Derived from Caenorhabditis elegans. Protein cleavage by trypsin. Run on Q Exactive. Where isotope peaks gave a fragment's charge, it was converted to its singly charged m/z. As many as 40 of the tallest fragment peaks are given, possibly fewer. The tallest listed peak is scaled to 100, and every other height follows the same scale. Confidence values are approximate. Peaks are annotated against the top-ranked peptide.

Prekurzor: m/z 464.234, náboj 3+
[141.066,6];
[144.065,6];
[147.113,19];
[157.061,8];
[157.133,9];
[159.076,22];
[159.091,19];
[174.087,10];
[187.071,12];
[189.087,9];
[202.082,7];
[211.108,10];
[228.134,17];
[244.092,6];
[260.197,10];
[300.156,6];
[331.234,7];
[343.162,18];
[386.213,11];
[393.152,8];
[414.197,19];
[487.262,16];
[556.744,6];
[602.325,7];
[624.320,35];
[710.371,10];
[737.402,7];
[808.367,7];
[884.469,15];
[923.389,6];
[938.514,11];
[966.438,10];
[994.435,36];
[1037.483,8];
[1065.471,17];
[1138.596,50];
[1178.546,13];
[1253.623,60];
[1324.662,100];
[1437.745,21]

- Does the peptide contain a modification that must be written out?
  Negative.

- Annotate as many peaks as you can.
  y3 at 386.213 | y4 at 487.262 | y5 at 624.320 | y6 at 737.402 | y7 at 884.469 | b2 at 202.082 | a2 at 174.087

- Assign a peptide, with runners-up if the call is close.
  * NSGTFFIHTPNR: 99%

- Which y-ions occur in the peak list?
  y3, y4, y5, y6 and y7.